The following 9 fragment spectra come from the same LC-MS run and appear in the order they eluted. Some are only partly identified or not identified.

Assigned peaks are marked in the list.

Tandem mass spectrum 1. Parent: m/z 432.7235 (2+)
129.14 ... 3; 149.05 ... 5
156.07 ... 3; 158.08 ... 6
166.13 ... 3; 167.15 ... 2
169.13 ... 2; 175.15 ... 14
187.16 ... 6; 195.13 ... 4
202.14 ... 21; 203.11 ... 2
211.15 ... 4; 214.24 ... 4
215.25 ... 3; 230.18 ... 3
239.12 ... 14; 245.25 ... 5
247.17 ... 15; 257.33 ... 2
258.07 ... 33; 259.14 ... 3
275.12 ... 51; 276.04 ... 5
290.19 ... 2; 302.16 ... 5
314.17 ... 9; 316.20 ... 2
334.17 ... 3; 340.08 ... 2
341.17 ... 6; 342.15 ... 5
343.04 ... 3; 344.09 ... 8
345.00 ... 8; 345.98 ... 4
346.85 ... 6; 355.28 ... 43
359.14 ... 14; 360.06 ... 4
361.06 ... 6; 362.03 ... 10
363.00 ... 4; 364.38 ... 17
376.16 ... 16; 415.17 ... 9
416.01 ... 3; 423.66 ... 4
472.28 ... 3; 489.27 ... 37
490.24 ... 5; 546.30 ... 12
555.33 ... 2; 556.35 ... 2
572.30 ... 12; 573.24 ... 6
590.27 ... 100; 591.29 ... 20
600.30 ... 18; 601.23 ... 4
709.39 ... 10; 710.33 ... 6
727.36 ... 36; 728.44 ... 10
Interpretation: no confident match

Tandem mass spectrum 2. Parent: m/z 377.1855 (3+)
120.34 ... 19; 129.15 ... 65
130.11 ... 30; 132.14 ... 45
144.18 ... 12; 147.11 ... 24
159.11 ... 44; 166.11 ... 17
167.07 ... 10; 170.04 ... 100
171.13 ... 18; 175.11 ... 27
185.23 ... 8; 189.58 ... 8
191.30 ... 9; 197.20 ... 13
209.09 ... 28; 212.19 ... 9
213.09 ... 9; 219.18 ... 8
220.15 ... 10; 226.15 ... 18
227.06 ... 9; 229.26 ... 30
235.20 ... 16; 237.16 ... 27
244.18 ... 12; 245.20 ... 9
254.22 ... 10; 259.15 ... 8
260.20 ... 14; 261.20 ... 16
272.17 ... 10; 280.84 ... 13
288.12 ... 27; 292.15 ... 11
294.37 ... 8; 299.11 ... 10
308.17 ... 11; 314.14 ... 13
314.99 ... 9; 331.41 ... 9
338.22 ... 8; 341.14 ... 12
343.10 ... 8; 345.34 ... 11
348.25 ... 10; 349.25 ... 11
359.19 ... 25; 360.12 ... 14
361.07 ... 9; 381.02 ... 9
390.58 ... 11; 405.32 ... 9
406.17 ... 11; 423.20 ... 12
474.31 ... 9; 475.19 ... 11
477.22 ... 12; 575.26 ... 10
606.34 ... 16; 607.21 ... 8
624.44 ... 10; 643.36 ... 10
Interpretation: not identified

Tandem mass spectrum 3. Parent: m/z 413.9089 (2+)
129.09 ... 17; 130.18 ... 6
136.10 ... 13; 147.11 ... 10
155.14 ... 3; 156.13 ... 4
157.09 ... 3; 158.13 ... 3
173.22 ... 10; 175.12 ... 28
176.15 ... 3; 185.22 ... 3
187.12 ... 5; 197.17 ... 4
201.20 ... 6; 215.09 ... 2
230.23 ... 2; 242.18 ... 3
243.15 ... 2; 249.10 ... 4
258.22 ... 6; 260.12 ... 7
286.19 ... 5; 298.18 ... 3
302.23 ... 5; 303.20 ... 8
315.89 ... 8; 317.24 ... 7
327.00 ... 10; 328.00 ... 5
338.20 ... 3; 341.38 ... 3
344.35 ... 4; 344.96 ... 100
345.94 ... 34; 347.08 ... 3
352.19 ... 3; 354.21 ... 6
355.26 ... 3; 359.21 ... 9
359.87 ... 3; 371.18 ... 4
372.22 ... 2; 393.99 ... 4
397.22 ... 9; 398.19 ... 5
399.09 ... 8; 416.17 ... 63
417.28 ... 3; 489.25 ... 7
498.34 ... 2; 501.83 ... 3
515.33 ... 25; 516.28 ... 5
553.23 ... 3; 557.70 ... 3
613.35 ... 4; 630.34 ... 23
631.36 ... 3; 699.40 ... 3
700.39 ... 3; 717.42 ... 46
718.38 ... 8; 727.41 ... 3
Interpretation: no reliable match

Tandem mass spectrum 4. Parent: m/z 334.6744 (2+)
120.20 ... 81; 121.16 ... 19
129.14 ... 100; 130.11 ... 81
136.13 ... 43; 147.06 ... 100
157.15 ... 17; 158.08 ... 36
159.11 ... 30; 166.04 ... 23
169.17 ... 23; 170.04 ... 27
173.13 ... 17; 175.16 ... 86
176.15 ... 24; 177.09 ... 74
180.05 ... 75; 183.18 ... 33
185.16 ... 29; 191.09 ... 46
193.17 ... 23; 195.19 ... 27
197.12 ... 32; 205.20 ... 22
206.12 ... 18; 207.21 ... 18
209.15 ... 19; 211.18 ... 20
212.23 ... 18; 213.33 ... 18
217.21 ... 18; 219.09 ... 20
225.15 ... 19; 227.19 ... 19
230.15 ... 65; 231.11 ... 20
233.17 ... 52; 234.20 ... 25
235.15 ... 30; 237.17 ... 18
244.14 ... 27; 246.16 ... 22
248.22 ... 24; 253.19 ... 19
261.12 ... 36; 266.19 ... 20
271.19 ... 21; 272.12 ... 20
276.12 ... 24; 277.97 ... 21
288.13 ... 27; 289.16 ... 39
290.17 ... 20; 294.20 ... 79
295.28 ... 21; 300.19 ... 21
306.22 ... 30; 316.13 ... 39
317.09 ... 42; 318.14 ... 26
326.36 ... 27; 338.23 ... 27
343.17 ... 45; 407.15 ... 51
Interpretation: not identified

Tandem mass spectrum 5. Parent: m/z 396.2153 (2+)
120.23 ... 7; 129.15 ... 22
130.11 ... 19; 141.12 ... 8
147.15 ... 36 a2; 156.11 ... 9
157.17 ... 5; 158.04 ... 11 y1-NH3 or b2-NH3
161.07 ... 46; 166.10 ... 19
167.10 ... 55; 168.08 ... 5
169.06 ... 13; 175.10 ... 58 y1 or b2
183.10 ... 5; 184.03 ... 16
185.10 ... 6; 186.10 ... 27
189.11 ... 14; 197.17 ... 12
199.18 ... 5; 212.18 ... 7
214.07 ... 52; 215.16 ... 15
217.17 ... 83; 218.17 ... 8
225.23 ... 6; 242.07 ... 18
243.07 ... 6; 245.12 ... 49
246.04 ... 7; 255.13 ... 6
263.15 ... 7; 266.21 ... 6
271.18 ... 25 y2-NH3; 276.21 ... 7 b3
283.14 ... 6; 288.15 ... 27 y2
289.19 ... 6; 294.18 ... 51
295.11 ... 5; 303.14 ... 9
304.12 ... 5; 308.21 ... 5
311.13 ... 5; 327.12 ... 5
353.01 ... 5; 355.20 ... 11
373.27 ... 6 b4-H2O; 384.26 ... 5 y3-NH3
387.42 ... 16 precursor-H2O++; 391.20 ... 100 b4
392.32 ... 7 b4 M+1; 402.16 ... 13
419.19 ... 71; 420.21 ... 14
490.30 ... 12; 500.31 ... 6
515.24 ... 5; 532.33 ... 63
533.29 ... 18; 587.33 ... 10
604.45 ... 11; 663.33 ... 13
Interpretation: SSTDILR
Probability: 0.45

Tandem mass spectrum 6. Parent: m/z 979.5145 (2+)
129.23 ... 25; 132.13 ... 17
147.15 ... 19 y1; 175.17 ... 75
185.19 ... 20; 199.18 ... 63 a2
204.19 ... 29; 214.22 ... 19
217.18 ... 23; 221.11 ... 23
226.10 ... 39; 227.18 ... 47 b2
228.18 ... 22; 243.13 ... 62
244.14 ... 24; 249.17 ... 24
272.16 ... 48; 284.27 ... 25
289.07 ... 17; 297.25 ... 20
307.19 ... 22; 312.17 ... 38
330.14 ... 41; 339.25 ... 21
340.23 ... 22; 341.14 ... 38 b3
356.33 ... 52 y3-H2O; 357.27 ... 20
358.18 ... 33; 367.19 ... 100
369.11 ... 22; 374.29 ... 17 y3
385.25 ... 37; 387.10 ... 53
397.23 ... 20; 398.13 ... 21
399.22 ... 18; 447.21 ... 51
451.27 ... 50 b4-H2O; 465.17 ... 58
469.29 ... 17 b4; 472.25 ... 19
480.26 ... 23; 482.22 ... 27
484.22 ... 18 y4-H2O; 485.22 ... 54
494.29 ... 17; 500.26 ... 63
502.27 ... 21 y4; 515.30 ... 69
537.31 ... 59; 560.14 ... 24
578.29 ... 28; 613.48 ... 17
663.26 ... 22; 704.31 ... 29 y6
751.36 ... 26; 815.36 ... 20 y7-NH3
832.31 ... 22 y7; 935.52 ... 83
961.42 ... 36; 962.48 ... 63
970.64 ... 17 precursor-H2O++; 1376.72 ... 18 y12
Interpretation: IINQISTNEIQSDQNLK
Probability: 0.95

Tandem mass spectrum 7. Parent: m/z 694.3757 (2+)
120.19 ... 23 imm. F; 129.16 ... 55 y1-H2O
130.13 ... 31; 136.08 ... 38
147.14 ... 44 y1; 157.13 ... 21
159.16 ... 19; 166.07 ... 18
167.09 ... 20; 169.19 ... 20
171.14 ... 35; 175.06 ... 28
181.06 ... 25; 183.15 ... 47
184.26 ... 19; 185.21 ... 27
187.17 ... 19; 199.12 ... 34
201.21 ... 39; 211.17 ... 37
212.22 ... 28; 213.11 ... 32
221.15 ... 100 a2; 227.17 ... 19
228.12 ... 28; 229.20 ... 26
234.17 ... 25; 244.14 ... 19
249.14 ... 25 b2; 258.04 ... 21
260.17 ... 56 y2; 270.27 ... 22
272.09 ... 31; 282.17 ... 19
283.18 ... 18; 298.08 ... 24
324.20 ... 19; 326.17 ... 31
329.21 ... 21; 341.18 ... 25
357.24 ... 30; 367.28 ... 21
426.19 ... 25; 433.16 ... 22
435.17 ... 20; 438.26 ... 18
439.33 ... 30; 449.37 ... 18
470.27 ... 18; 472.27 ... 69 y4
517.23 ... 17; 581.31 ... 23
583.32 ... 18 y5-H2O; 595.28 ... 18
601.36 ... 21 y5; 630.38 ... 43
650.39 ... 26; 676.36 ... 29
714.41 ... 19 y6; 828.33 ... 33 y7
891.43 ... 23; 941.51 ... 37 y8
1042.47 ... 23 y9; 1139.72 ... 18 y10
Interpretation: TFPTINIEPDIK
Probability: 0.99

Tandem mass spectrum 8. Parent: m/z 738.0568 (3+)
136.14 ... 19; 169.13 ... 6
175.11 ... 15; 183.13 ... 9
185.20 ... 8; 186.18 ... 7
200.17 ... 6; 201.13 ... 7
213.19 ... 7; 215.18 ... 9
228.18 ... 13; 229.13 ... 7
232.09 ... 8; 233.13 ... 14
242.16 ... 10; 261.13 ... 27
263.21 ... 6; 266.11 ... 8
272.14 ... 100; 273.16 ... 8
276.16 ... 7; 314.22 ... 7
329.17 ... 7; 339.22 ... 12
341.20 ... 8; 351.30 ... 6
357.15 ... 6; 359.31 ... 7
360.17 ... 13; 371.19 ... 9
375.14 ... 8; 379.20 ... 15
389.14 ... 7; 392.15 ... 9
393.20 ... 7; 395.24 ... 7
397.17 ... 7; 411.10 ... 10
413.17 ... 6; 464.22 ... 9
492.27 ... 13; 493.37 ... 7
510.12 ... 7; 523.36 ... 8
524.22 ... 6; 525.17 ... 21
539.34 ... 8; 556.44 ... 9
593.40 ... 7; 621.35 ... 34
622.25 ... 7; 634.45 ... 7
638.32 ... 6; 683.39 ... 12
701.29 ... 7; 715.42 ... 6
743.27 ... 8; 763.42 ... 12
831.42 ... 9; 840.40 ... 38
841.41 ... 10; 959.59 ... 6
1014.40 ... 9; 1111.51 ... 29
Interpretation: no reliable match

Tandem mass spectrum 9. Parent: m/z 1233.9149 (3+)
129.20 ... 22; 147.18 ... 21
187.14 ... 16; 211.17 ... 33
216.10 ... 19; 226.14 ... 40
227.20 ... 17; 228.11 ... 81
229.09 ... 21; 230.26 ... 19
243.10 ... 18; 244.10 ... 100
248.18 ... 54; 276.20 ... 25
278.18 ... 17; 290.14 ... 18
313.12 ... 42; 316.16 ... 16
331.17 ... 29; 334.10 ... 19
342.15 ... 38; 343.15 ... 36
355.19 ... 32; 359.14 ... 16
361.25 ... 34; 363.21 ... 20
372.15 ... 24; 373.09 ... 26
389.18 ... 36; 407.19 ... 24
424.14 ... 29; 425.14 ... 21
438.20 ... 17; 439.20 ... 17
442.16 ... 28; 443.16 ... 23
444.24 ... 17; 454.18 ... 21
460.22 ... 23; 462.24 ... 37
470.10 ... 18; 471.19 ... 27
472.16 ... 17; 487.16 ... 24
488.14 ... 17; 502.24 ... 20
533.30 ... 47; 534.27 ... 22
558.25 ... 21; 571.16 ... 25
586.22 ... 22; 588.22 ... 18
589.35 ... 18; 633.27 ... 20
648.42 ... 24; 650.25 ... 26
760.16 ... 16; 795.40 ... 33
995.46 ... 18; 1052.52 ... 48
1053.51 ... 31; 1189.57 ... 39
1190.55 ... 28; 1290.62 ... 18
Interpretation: none found

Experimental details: Species: Homo sapiens. Sample conditions: run type: fraction series; strain: HCCLM3; material: cultured cells; health: hepatocellular carcinoma; medium: DMEM with 10% fetal bovine serum; extract: whole-cell lysate tryptic peptides, high-pH reversed-phase fractionated; fraction: 4. The proteins had been digested by trypsin. Mass spectrometer Q Exactive HF, fragmentation HCD. Fragment masses are of low resolution, good to about 0.5 m/z.